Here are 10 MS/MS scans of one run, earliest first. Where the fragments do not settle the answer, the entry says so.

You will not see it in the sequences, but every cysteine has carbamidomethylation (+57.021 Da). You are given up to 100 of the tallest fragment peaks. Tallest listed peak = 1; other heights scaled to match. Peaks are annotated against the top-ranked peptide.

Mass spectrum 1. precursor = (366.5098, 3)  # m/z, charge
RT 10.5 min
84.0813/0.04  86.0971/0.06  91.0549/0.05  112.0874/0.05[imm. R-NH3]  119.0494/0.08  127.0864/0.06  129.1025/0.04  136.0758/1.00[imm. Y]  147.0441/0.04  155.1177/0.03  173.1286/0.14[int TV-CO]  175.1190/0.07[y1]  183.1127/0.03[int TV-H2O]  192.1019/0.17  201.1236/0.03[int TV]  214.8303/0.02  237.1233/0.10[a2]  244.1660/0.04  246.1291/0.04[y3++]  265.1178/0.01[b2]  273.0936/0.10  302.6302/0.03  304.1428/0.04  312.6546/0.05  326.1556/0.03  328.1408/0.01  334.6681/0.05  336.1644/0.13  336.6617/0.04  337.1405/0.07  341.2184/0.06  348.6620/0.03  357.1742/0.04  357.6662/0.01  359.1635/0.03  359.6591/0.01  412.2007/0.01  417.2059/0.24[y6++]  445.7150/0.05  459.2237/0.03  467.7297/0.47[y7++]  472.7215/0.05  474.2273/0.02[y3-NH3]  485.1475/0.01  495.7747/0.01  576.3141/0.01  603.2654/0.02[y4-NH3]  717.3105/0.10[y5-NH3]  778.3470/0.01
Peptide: YTVNQ[Deamidated]CRR
Est. probability: 95%
Next best: none
Precursor mass error: -0.7 ppm | Protein: Ceruloplasmin (CP, P00450) | Organism: Homo sapiens | Observed mass: 1096.508 Da

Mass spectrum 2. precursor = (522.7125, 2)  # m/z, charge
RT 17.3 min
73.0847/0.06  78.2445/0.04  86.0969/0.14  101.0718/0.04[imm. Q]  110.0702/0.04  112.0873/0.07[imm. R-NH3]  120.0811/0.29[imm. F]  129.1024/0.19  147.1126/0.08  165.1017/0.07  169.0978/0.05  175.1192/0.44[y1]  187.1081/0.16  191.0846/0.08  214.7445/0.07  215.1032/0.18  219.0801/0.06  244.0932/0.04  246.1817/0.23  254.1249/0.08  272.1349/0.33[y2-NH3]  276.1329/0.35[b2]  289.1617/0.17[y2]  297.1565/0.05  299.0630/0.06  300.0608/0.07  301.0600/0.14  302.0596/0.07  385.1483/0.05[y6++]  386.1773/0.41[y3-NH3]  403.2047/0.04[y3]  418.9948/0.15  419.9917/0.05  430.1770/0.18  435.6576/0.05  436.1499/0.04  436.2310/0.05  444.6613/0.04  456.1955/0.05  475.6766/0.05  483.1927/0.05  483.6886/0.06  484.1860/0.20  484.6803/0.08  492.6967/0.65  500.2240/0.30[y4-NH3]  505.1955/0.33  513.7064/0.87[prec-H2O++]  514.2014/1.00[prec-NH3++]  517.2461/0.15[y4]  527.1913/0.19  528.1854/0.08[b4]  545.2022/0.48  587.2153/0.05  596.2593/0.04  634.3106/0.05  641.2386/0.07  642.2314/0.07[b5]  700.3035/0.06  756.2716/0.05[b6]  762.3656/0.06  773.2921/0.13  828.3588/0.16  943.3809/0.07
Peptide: FQVDNNNR and a calcium ion in place of two protons (+37.947 Da), position not fixed by the fragments
Est. probability: 90%
Next best: none
Protein: Alpha-2-macroglobulin (A2M, P01023) | Organism: Homo sapiens | Observed mass: 1043.410 Da

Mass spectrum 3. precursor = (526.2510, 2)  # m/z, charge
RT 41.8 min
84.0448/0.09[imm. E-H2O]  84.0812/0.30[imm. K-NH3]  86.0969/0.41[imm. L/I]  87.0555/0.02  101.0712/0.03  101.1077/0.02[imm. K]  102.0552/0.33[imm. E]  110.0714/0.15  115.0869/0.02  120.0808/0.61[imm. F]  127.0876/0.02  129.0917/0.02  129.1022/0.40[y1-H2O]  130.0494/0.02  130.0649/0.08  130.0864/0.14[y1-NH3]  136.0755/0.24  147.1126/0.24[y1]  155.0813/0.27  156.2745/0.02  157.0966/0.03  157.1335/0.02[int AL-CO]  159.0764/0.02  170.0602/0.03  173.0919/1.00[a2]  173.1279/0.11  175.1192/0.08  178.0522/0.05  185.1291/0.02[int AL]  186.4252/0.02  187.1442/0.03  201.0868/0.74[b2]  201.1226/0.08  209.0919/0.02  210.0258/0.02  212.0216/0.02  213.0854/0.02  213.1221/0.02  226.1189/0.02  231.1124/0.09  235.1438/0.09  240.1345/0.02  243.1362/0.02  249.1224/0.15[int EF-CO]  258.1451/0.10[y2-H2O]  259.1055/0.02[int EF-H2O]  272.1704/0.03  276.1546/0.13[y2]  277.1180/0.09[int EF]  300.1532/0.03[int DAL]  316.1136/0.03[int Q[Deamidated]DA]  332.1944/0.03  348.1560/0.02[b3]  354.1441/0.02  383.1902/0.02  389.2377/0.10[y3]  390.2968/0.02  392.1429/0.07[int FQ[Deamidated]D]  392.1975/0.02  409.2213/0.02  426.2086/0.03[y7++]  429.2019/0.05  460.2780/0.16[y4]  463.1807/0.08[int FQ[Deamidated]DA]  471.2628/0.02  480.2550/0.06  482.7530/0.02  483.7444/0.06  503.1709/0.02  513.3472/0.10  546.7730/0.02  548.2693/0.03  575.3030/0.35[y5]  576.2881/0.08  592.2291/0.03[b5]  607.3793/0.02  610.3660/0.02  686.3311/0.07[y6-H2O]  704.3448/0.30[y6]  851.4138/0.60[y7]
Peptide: AEFQ[Deamidated]DALEK
Est. probability: 99%
Next best: none
Precursor mass error: +0.5 ppm | Observed mass: 1050.487 Da

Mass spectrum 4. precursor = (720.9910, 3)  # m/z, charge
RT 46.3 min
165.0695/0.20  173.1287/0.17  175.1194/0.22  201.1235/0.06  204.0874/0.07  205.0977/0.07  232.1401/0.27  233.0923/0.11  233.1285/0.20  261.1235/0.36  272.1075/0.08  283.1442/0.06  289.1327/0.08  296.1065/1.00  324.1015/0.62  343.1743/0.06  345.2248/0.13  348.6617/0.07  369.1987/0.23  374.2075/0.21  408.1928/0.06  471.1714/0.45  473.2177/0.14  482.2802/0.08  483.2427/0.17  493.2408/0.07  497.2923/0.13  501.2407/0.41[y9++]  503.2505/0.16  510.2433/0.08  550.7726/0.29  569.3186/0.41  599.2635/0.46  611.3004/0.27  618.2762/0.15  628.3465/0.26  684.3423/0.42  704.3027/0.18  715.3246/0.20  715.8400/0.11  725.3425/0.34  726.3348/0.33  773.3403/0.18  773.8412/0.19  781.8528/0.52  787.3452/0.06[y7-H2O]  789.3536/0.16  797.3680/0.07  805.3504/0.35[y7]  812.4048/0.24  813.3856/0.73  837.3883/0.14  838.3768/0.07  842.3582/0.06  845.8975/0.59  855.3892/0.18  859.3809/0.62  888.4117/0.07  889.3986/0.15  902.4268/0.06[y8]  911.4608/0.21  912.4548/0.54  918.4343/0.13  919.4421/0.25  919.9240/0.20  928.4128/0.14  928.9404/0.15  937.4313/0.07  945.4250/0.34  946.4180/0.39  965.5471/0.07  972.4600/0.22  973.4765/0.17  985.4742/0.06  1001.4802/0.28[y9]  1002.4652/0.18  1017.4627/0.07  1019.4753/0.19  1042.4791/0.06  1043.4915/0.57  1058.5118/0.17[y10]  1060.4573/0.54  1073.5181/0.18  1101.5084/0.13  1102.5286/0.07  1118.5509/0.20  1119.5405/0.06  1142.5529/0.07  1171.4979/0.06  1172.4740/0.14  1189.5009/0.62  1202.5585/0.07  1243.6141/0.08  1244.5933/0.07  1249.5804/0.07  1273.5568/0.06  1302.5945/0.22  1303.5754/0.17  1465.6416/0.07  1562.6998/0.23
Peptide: KECTPEVEEGVPPTSDEEK with an M+1 precursor
Est. probability: 30%
Next best: none
Observed mass: 2159.951 Da (M+1 peak)

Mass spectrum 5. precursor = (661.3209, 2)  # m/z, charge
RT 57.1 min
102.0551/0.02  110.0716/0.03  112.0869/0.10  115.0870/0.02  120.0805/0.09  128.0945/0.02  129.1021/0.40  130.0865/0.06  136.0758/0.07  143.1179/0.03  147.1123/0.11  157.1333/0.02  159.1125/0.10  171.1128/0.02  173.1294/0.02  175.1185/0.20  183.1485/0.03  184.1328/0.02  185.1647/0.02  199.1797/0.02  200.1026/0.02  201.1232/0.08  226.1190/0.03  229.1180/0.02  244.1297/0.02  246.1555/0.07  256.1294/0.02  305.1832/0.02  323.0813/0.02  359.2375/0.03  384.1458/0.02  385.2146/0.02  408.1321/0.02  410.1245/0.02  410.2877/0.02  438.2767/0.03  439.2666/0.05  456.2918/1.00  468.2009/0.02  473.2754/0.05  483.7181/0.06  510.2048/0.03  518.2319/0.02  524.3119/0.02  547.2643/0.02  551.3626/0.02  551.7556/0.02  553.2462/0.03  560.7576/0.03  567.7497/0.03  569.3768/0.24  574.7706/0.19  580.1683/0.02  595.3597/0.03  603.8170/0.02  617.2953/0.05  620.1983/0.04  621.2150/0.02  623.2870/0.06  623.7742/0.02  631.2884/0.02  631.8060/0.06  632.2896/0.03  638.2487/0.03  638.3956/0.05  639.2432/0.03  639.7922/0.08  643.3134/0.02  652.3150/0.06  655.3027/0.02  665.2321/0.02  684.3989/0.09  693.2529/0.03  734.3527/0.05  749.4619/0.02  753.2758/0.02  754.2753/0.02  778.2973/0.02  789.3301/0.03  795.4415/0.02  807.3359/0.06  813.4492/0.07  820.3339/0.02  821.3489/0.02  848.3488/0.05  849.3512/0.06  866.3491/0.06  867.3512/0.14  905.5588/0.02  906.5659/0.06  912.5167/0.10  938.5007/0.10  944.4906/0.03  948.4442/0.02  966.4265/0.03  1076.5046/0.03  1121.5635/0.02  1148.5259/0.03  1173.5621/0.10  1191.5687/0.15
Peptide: unknown
Observed mass: 1320.627 Da

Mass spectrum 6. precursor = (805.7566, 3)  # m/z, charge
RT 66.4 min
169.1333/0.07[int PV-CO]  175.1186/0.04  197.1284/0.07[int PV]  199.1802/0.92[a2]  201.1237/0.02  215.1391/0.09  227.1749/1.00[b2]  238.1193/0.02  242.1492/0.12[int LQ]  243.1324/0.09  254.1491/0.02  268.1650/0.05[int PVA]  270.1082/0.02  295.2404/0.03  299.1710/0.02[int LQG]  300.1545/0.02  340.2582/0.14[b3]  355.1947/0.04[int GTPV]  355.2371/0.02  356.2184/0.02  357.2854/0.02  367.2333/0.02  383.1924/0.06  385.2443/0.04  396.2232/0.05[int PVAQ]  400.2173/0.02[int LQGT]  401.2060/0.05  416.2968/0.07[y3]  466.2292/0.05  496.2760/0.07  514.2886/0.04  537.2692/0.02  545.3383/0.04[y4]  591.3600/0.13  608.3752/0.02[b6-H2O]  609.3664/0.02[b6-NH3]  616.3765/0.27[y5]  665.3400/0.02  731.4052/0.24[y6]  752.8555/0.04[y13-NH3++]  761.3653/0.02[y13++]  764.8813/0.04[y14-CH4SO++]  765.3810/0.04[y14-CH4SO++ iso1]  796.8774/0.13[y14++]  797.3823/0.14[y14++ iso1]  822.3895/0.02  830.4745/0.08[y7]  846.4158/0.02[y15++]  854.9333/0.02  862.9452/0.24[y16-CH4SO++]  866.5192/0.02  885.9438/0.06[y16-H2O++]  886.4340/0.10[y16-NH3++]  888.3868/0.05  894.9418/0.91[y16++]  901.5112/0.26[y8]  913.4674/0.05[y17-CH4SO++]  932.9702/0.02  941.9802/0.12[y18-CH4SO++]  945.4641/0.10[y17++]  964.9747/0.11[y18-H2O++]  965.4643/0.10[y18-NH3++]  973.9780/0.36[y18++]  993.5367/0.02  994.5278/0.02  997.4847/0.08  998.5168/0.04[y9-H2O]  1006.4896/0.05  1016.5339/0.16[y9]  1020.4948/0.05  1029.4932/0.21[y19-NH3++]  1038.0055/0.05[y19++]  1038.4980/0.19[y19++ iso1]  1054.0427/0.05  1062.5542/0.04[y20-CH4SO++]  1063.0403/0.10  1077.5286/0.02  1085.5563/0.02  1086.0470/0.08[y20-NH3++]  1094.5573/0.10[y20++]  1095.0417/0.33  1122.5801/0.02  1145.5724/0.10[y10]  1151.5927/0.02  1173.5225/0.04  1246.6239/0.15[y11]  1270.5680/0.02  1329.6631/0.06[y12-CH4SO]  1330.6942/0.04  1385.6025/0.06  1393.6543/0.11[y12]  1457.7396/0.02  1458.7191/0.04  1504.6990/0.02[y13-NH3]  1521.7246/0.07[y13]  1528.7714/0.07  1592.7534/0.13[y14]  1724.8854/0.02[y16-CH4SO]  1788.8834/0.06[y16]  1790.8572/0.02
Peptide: ILLQGTPVAQM[Oxidation]TEDAVDAERLK with an M+1 precursor
Est. probability: 80%
Next best: ILLQ[Deamidated]GTPVAQM[Oxidation]TEDAVDAERLK (confidence 10%)
The extra dalton could be deamidation or an isotope peak.
Protein: Complement C3 (C3, P01024) | Organism: Homo sapiens | Observed mass: 2414.248 Da (M+1 peak)

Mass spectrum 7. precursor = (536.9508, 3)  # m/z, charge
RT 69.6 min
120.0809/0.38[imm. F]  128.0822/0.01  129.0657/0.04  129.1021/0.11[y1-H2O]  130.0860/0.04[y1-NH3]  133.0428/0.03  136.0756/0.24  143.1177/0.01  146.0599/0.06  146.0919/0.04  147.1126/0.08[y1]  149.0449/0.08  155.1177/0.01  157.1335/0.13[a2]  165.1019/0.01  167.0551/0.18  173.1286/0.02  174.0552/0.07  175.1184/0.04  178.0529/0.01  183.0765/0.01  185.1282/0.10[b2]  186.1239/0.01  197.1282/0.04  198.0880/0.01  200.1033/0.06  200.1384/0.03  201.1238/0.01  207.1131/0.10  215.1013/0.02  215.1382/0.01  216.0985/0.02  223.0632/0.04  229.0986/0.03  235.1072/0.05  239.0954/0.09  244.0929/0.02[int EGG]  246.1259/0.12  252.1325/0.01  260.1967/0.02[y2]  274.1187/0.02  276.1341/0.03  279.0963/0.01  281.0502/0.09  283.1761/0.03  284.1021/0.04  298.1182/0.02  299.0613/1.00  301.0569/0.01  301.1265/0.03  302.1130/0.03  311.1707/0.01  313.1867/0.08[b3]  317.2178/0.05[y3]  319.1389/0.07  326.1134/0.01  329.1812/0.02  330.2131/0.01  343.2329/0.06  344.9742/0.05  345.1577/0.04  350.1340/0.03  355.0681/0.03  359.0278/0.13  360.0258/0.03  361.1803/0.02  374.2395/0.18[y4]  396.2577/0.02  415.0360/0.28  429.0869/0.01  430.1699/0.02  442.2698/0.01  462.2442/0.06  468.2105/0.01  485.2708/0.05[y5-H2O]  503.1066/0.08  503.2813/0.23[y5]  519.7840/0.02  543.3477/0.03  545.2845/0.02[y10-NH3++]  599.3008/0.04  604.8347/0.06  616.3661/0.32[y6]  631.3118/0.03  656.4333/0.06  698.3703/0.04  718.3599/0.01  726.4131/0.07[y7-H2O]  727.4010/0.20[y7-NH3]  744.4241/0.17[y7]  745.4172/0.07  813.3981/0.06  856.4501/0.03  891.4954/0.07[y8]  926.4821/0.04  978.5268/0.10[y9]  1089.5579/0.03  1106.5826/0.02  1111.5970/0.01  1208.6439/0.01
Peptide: IAQW[Trp->Kynurenin]QSFQLEGGLK
Est. probability: 90%
Next best: none
Precursor mass error: -0.1 ppm | Protein: Alpha-2-macroglobulin (A2M, P01023) | Organism: Homo sapiens | Observed mass: 1607.831 Da

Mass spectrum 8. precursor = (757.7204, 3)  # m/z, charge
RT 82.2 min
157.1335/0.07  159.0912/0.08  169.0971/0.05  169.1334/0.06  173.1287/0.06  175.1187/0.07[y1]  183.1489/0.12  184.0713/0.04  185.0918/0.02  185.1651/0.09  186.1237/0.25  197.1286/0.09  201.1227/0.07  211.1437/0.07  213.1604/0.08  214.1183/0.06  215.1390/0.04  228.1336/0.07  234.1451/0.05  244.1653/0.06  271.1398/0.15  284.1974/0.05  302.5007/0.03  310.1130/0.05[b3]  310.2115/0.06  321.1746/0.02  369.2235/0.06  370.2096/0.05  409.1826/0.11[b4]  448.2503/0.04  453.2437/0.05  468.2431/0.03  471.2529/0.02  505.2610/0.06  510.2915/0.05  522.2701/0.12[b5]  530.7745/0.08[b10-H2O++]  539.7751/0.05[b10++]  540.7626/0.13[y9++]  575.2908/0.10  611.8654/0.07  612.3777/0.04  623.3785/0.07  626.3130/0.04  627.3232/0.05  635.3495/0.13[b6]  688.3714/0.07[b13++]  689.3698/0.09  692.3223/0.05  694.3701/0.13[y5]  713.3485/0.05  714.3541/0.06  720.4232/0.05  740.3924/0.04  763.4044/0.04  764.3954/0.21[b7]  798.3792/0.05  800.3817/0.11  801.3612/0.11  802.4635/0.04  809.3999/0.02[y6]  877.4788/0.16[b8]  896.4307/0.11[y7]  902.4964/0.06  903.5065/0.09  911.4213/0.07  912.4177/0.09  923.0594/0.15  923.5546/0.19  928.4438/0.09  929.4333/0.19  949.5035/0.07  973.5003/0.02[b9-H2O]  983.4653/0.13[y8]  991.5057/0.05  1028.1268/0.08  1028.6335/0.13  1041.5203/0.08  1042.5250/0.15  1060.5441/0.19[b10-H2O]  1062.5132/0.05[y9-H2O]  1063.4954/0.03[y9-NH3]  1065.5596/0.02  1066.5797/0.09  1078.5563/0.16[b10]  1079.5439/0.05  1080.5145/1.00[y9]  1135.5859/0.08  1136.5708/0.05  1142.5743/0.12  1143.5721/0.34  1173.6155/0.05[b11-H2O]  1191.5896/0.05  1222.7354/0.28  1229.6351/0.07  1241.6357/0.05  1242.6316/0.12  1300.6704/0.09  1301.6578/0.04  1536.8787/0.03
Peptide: DGHVILQ[Deamidated]LNSIPSSDFLCVR
Est. probability: 98%
Next best: none
Precursor mass error: +1.3 ppm | Protein: Complement C5 (C5, P01031) | Organism: Homo sapiens | Observed mass: 2270.139 Da

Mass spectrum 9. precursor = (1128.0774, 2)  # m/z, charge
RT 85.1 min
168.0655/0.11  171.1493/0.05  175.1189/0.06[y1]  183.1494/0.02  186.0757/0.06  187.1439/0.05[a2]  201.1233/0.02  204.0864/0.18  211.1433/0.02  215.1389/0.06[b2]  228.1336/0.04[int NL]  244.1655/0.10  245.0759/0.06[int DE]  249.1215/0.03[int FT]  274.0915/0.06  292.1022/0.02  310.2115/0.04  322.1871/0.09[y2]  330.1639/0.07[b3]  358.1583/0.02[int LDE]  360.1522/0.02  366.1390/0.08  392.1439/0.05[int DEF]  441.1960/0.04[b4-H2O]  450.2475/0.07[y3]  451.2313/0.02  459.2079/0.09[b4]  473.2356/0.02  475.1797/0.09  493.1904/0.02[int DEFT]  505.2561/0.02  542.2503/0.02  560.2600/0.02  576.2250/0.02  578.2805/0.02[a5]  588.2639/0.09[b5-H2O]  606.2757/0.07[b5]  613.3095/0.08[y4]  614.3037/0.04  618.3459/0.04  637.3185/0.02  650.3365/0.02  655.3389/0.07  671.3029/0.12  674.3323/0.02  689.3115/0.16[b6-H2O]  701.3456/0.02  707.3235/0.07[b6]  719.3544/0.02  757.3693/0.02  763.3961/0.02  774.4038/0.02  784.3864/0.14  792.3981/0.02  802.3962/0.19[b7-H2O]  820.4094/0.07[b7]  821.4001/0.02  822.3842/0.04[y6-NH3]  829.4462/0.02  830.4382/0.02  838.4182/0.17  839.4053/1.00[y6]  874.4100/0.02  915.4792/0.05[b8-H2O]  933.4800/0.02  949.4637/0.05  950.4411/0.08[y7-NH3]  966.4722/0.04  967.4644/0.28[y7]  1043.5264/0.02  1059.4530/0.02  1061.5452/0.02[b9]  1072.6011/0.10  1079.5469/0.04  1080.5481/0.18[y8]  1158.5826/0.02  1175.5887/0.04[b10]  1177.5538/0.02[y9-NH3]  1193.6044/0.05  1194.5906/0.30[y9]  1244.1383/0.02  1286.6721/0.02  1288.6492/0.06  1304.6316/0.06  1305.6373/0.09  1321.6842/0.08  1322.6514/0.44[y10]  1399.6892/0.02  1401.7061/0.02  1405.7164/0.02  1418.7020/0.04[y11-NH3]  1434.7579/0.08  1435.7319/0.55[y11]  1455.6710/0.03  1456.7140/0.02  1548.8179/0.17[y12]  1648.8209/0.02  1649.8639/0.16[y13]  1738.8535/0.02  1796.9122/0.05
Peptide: TLDEFTIIQNLQPQ[Deamidated]YQFR
Est. probability: 90%
Next best: TLDEFTIIQNLQPQYQ[Deamidated]FR (confidence 5%)
The fragments leave the site open.
Precursor mass error: +5.9 ppm | Protein: Complement C1r subcomponent (C1R, P00736) | Organism: Homo sapiens | Observed mass: 2254.140 Da

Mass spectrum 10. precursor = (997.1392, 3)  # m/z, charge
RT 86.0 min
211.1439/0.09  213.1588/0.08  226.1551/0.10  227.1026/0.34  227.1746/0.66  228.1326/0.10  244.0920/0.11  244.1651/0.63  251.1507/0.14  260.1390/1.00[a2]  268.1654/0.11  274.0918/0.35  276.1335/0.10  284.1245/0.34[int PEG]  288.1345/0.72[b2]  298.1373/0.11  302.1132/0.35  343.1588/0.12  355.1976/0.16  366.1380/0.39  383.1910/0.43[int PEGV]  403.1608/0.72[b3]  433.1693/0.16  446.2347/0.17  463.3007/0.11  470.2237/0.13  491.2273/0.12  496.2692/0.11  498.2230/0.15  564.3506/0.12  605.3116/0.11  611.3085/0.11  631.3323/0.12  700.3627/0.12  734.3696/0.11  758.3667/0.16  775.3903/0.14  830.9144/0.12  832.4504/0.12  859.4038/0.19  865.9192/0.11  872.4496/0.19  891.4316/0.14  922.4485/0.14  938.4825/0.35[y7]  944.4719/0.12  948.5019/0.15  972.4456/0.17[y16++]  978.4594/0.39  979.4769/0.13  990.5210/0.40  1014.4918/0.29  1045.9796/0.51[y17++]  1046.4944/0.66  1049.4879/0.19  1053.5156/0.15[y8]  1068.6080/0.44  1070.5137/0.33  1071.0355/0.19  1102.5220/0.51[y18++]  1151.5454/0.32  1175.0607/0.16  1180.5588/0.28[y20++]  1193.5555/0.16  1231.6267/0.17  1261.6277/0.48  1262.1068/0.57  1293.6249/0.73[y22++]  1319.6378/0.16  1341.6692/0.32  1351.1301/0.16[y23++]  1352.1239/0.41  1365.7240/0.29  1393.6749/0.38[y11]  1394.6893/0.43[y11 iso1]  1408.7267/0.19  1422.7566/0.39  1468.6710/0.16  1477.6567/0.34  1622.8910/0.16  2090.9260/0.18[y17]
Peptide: TWDPEGVIFYGDTNPKDDWFM[Oxidation]LGLR with an M+1 precursor
Est. probability: 75%
Next best: TWDPEGVIFYGDTNPKDDW[Oxidation]FMLGLR with an M+1 precursor (confidence 15%)
The fragments leave the site open.
Protein: Sex hormone-binding globulin (SHBG, P04278) | Organism: Homo sapiens | Observed mass: 2988.396 Da (M+1 peak)

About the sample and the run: The sample was obtained from Homo sapiens. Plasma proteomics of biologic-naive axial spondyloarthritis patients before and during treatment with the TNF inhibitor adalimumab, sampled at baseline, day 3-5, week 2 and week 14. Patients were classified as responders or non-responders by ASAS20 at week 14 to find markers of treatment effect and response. Recorded for this sample: material: depleted plasma; time: baseline; treatment: none (pre-treatment); clinical group: axial spondyloarthritis, responder. Enzyme: trypsin. Source instrument: Q Exactive HF.